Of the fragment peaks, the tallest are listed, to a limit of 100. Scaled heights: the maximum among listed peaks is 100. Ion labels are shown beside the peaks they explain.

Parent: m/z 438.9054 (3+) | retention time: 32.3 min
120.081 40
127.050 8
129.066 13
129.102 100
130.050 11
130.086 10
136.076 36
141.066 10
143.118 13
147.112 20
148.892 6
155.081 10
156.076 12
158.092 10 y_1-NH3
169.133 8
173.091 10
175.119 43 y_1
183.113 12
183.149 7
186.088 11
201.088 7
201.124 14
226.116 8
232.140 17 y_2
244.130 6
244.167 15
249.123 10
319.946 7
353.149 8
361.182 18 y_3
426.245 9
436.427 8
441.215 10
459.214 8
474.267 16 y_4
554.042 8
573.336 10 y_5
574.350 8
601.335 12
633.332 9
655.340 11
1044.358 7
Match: KEGLQGEVIEGR
Estimated confidence: 0.90
Also possible: none in contention
Mods: none
Molecular formula: C55H95N17O20
Monoisotopic mass: 1313.6939 Da
Mass error: +0.3 ppm
Matched intensity: 18%
Bond coverage: 5 of 11
Precursor neutral mass: 1313.694 Da

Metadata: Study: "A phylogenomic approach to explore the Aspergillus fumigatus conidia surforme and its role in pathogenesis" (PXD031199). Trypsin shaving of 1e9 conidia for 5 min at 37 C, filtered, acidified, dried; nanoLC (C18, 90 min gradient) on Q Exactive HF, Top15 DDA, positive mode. Proteins were proteolysed with trypsin. The peptides were measured on Q Exactive HF.